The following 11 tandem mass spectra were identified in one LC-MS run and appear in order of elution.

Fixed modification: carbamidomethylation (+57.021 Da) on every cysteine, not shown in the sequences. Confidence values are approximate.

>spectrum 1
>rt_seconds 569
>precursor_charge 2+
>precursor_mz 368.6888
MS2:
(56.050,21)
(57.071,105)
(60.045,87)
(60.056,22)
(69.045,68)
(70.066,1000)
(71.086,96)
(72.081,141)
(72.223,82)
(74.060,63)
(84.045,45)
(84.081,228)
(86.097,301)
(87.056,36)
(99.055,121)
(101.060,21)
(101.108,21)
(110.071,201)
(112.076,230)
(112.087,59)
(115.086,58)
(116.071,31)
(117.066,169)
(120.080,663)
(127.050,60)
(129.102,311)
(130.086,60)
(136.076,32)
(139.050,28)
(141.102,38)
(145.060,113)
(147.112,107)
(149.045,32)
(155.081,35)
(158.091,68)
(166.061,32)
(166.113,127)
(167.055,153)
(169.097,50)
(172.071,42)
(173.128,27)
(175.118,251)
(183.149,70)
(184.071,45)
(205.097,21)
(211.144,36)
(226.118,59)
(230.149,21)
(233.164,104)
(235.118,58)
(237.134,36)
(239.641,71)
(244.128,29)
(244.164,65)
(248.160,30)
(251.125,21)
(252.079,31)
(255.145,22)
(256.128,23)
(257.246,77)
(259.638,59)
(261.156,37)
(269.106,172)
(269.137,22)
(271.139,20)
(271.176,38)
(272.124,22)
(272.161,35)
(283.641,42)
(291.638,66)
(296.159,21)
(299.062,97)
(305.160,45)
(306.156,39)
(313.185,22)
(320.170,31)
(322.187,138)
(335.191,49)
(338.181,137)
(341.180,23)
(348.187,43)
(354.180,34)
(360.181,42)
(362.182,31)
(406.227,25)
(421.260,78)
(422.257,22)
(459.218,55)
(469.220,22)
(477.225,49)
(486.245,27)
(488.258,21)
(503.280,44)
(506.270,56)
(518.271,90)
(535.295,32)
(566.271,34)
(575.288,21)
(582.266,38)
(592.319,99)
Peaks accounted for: 175.118 [y1], 322.187 [y2], 535.295 [y4], 592.319 [y5], 145.060 [b2], 158.091 [y1-NH3], 305.160 [y2-NH3], 518.271 [y4-NH3], 259.638 [y4-NH3^2], 575.288 [y5-NH3], 127.050 [b2-H2O], 184.071 [b3-H2O], 117.066 [a2], 271.139 [int(GNV)], 60.045 [S immonium], 72.081 [V immonium], 87.056 [N immonium], 112.087 [R-NH3 immonium], 120.080 [F immonium]
Proposed peptides:
- GSGNVFR (very strong)

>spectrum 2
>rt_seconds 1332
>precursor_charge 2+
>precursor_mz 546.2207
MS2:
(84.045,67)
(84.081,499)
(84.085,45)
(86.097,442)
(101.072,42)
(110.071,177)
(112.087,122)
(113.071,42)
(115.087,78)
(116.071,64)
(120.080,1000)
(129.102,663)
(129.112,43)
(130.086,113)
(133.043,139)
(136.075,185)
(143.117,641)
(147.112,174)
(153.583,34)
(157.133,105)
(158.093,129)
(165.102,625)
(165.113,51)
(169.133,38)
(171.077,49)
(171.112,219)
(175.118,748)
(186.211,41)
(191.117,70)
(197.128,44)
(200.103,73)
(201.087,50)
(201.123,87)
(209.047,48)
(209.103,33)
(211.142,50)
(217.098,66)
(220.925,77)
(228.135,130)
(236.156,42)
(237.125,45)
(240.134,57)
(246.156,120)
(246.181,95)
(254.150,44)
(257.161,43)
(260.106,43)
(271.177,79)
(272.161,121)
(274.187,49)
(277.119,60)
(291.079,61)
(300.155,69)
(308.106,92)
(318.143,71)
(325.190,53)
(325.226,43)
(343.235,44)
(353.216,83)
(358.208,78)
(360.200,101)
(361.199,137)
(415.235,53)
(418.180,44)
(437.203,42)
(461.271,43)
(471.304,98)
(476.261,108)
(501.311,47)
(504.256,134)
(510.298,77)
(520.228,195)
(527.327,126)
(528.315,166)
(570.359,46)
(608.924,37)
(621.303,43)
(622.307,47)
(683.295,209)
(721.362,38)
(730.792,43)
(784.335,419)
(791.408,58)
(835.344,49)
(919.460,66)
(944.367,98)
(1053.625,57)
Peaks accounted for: 175.118 [y1], 360.200 [y3], 520.228 [y4], 683.295 [y5], 784.335 [y6], 944.367 [y7], 308.106 [b2], 158.093 [y1-NH3], 84.045 [Q-NH3 immonium], 101.072 [Q immonium], 112.087 [R-NH3 immonium], 120.080 [F immonium], 129.112 [R immonium], 133.043 [C(cam) immonium], 136.075 [Y immonium]
Proposed peptides:
- FCTYCGQR (very strong)

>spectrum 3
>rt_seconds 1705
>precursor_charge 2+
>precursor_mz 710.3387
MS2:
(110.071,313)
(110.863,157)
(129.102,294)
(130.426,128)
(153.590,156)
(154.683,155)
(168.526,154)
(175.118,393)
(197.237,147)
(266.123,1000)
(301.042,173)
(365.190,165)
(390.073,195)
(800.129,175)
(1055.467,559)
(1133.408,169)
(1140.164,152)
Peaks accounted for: 175.118 [y1], 266.123 [b3], 365.190 [b4], 110.071 [H immonium]
Proposed peptides:
- AGHVPQWEQPDR (strong)

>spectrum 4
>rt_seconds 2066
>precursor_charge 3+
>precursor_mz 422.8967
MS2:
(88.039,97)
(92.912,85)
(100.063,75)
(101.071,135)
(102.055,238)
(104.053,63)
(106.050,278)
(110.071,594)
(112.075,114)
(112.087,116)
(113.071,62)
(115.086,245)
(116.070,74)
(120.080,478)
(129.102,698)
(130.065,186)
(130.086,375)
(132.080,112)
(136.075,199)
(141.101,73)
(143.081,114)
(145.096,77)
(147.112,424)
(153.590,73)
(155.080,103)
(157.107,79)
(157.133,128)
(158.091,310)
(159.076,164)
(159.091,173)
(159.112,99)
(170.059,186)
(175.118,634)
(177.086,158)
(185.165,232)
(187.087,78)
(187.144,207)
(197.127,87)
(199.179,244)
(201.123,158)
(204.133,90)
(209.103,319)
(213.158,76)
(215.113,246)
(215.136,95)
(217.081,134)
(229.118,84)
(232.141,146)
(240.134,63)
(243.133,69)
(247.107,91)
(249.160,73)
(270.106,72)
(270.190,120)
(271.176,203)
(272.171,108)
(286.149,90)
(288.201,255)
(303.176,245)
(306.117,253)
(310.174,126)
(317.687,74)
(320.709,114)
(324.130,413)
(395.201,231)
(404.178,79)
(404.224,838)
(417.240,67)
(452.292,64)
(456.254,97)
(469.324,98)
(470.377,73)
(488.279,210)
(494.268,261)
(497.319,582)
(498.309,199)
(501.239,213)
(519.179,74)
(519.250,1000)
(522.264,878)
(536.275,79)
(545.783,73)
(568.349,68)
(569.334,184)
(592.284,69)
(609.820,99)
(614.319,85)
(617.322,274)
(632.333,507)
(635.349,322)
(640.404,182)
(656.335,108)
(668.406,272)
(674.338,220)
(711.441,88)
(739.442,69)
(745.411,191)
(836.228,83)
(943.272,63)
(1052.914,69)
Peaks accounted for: 175.118 [y1], 232.141 [y2], 303.176 [y3], 404.224 [y4], 519.250 [y5], 632.333 [y6], 745.411 [y7], 209.103 [b2], 324.130 [b3], 522.264 [b5], 635.349 [b6], 157.107 [y1-H2O], 158.091 [y1-NH3], 215.113 [y2-NH3], 286.149 [y3-NH3], 501.239 [y5-H2O], 614.319 [y6-H2O], 306.117 [b3-H2O], 494.268 [a5], 88.039 [D immonium], 110.071 [H immonium], 112.087 [R-NH3 immonium]
Proposed peptides:
- HADVVLIDTAGR (very strong)

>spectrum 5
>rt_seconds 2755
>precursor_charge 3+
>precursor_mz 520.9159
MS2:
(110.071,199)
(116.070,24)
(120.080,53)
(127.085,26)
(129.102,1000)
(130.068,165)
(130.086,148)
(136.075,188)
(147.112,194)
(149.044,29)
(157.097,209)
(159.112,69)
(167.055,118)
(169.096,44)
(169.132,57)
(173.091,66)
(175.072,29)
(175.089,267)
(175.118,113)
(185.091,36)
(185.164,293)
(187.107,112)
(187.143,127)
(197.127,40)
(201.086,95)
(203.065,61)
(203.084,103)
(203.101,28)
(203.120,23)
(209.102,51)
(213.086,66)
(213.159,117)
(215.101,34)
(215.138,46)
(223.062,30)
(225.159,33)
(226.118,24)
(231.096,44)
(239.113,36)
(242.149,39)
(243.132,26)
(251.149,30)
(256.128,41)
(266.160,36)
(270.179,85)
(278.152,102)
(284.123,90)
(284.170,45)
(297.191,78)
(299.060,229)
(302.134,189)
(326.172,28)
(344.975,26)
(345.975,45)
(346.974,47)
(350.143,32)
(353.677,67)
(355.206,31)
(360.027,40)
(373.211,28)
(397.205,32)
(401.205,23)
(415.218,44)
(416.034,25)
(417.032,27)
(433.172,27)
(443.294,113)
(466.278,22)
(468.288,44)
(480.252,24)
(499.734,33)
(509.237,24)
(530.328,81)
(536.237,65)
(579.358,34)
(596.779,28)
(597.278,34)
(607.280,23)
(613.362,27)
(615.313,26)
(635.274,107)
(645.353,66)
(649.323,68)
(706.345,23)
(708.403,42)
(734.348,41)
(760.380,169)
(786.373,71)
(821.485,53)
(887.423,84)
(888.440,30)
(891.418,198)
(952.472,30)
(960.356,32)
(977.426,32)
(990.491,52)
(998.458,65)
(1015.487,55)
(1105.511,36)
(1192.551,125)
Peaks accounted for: 147.112 [y1], 278.152 [y2], 536.237 [y4], 649.323 [y5], 786.373 [y6], 887.423 [y7], 1015.487 [y8], 615.313 [y10^2], 203.084 [b2], 433.172 [b4], 129.102 [y1-H2O], 130.086 [y1-NH3], 998.458 [y8-NH3], 499.734 [y8-NH3^2], 706.345 [y12-H2O^2], 175.089 [a2], 110.071 [H immonium]
Proposed peptides:
- MAETIQTHIEEMK (very strong)
Likely co-fragmented peptide: GVLVSDVMDDSPAKK [z=3] - 157.097 [b2], 270.179 [b3], 443.294 [y4], 530.328 [y5], 645.353 [y6], 760.380 [y7], 891.418 [y8], 990.491 [y9], 1105.511 [y10], 1192.551 [y11]

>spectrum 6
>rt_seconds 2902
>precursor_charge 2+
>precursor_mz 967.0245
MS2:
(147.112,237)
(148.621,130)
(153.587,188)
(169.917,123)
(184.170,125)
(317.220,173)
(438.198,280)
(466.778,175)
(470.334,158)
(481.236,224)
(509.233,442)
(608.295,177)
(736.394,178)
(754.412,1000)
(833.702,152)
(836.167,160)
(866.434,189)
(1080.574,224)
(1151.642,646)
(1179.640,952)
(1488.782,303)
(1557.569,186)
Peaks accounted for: 147.112 [y1], 317.220 [y3], 754.412 [y7], 866.434 [b8], 1080.574 [b10], 1179.640 [b11], 1488.782 [b14], 736.394 [y7-H2O], 481.236 [b5-NH3], 1151.642 [a11], 438.198 [int(PPDQ)], 509.233 [int(PPDQA)]
Proposed peptides:
- GVNVQRPDLTVPPDQAVK (strong)

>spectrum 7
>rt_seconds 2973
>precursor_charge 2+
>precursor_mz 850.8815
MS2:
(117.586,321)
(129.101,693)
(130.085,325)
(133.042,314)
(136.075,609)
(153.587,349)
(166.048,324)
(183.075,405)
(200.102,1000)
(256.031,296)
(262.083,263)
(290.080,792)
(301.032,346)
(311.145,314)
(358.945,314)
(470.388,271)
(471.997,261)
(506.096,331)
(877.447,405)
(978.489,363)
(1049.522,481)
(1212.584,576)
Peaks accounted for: 877.447 [y8], 978.489 [y9], 1049.522 [y10], 1212.584 [y11], 200.102 [b2], 129.101 [y1-H2O], 130.085 [y1-NH3], 183.075 [b2-NH3], 262.083 [int(CE-CO)], 290.080 [int(CE)], 133.042 [C(cam) immonium], 136.075 [Y immonium]
Proposed peptides:
- AQCEYATQDALATMK (strong)

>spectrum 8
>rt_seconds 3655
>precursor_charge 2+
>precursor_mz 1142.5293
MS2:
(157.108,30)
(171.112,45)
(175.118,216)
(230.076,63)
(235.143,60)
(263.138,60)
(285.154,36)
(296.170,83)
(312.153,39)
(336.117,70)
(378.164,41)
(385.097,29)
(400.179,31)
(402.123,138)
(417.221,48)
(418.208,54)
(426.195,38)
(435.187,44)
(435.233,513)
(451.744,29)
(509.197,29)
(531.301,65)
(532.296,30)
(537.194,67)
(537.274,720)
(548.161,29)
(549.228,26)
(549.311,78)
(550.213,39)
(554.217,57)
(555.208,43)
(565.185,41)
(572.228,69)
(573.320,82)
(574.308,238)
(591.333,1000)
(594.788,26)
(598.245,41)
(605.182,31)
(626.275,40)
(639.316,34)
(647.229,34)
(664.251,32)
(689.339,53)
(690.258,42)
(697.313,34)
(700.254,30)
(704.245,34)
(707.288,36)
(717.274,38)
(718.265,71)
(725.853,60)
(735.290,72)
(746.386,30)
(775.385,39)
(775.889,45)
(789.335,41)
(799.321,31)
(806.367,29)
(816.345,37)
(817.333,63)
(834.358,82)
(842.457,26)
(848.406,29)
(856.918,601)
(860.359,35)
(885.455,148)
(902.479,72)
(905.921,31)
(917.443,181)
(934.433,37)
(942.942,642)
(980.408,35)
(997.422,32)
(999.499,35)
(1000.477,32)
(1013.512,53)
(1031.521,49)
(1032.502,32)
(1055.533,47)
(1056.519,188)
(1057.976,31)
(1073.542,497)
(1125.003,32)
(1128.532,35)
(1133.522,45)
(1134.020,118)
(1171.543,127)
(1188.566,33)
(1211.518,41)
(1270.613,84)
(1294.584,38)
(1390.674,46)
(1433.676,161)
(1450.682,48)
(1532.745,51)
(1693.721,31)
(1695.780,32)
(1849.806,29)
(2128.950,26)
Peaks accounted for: 175.118 [y1], 435.233 [y3], 591.333 [y4], 902.479 [y7], 1073.542 [y9], 1188.566 [y10], 594.788 [y10^2], 725.853 [y12^2], 775.385 [y13^2], 856.918 [y14^2], 942.942 [y16^2], 171.112 [b2], 285.154 [b3], 400.179 [b4], 572.228 [b6], 735.290 [b7], 834.358 [b8], 997.422 [b9], 1211.518 [b11], 1693.721 [b16], 157.108 [y1-H2O], 417.221 [y3-H2O], 418.208 [y3-NH3], 573.320 [y4-H2O], 574.308 [y4-NH3], 689.339 [y5-NH3], 885.455 [y7-NH3], 999.499 [y8-NH3], 1055.533 [y9-H2O], 1056.519 [y9-NH3], 1171.543 [y10-NH3], 1270.613 [y11-NH3], 1433.676 [y12-NH3], 1532.745 [y13-NH3], 848.406 [y14-NH3^2], 905.921 [y15-NH3^2], 934.433 [y16-NH3^2], 554.217 [b6-H2O], 717.274 [b7-H2O], 718.265 [b7-NH3], 816.345 [b8-H2O], 817.333 [b8-NH3], 806.367 [a8], 1133.522 [p-H2O^2], 1134.020 [p-NH3^2], 230.076 [int(ND)], 235.143 [int(YV-CO)], 263.138 [int(YV)], 312.153 [int(PVD)], 336.117 [int(GDY)], 378.164 [int(DYV)], 402.123 [int(NDGD)], 426.195 [int(NPVD)], 435.187 [int(GDYV)], 775.889 [y13^2+i]
Proposed peptides:
- GINDGDYVYVDGNPVDRPYR (very strong)

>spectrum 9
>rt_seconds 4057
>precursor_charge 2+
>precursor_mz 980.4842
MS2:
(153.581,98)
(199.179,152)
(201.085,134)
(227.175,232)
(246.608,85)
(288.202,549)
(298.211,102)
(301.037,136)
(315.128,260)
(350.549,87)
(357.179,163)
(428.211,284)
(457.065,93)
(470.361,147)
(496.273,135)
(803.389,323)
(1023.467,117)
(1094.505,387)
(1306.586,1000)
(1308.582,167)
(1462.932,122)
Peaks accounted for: 288.202 [y2], 803.389 [y7], 1023.467 [y9], 1094.505 [y10], 1306.586 [y12], 227.175 [b2], 298.211 [b3], 199.179 [a2], 201.085 [int(AE)], 315.128 [int(AEN)], 428.211 [int(IAEN)]
Proposed peptides:
- LIAENLPDAGYPESSDLR (strong)

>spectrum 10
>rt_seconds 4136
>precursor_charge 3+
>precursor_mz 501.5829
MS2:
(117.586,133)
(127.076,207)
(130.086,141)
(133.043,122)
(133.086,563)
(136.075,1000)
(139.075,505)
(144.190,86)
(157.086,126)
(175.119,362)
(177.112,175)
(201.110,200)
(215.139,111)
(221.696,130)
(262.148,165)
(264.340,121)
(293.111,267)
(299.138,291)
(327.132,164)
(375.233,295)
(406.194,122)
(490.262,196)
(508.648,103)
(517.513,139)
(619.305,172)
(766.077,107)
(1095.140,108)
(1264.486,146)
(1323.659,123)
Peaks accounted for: 175.119 [y1], 262.148 [y2], 375.233 [y3], 490.262 [y4], 619.305 [y5], 327.132 [b2], 299.138 [a2], 215.139 [int(LT)], 293.111 [int(YE)], 406.194 [int(YEL)], 136.075 [Y immonium]
Proposed peptides:
- YYELLTTEDLSR (very strong)

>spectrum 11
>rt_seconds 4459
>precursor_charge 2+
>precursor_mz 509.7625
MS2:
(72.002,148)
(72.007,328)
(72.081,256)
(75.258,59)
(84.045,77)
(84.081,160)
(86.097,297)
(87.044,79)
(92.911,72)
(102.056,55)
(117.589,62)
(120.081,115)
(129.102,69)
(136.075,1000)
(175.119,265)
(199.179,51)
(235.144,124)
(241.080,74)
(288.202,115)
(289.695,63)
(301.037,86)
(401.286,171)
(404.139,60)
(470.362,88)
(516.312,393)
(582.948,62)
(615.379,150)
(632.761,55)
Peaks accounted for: 175.119 [y1], 288.202 [y2], 401.286 [y3], 516.312 [y4], 615.379 [y5], 241.080 [b2], 404.139 [b3], 84.045 [a1], 72.081 [V immonium], 86.097 [L/I immonium], 102.056 [E immonium], 136.075 [Y immonium]
Proposed peptides:
- (-17.03)-QEYVDLIR (very strong)

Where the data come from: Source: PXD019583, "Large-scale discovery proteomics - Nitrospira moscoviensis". Biological source: Nitrospira moscoviensis. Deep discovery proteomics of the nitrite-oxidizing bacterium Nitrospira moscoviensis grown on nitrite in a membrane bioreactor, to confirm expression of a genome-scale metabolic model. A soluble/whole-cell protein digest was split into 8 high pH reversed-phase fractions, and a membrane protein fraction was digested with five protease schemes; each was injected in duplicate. Protease: trypsin. The measurements were made on Q Exactive.